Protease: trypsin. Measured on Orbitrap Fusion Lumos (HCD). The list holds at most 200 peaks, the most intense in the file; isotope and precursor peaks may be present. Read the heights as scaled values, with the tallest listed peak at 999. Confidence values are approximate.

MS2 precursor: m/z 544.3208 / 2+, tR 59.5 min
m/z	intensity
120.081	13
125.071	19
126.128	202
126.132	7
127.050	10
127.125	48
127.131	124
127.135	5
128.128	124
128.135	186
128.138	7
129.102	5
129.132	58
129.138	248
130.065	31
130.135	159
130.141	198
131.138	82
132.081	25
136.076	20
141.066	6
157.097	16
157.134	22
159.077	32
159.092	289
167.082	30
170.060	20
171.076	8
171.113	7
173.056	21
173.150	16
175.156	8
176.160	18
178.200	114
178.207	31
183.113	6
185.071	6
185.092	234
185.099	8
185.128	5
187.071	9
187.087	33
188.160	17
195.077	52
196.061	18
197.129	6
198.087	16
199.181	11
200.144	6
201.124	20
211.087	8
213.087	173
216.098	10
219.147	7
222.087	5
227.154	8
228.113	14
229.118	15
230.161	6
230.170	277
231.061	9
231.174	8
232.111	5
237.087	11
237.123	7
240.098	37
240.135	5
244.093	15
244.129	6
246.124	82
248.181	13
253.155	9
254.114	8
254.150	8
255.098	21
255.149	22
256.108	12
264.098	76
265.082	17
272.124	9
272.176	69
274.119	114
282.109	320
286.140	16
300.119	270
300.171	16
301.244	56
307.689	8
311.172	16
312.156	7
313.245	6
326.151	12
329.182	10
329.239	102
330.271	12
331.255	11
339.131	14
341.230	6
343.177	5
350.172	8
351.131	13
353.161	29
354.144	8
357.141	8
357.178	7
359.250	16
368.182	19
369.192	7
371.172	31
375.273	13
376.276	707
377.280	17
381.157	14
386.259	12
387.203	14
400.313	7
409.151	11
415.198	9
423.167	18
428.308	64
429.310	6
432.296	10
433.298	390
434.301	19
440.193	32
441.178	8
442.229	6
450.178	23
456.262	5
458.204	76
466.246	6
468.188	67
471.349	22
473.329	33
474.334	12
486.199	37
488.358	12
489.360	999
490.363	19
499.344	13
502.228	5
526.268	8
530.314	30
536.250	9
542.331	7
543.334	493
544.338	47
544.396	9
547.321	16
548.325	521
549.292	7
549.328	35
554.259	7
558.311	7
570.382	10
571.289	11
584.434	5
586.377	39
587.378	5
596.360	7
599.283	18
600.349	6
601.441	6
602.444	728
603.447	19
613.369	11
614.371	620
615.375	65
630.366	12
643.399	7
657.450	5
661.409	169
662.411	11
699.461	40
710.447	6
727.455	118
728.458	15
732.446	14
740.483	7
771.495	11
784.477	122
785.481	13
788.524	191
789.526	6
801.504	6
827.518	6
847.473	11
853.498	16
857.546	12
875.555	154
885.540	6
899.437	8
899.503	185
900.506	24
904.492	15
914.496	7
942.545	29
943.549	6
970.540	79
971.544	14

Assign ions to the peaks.
y1	376.276
y2	489.360
y3	602.444
y4	788.524
y5	875.555
b2	213.087
b3	300.119
b4	486.199
b5	599.283
y1-NH3	359.250
y2-H2O	471.349
y3-H2O	584.434
y4-NH3	771.495
y5-H2O	857.546
b2-H2O	195.077
b3-H2O	282.109
b4-H2O	468.188
a2	185.092
a3	272.124
a4	458.204
a5	571.289
internal SW-CO	246.124
internal SW-H2O	256.108
internal WI-CO	272.176
internal SW	274.119
internal WI	300.171
internal PSW-H2O	353.161
internal SWI-H2O	369.192
internal PSW	371.172
internal SWI	387.203
Imm-W	159.092
intact tag	230.170
reporter ion	126.128
reporter ion	126.132
reporter ion	127.125
reporter ion	127.131
reporter ion	127.135
reporter ion	128.128
reporter ion	128.135
reporter ion	128.138
reporter ion	129.132
reporter ion	129.138
reporter ion	130.135
reporter ion	130.141
reporter ion	131.138
intact tag M+1	231.174
y1 M+1	377.280
y2 M+1	490.363
y3 M+1	603.447
y4 M+1	789.526

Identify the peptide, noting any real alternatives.
1. DPSWIIK(tmt) [98%]